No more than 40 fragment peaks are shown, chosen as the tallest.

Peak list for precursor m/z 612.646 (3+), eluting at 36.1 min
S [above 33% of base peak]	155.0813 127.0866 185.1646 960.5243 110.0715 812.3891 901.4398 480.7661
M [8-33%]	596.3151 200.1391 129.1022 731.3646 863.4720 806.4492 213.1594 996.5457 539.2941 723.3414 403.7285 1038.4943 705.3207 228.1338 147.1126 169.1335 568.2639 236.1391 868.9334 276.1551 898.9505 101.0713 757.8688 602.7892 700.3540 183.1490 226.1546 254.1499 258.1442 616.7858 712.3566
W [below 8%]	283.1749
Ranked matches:
1) VLGSQEALHPVHYEEK (99%)
Molecular formula: C82H126N22O26
Monoisotopic mass: 1834.9214 Da
Explained intensity: 38%
Cleavages seen: 8 of 15
From protein: Amine oxidase [flavin-containing] A (MAOA, P21397)
Fragment ions:
- 185.1646: a(2)
- 110.0715: Imm-H
- 812.3891: y(14)²⁺
- 901.4398: y(7)
- 129.1022: y(1)-H2O
- 731.3646: y(12)-H2O²⁺
- 213.1594: b(2)
- 1038.4943: y(8)
- 705.3207: y(5)
- 147.1126: y(1)
- 568.2639: y(4)
- 868.9334: y(15)²⁺
- 276.1551: y(2)
- 101.0713: Imm-Q
- 258.1442: y(2)-H2O

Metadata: Sampled organism(s): Homo sapiens. The sample: material: tumor tissue; clinical group: adamantinomatous craniopharyngioma. Enzymatic digestion was performed using trypsin. Instrument: Q Exactive Plus; fragmentation: HCD.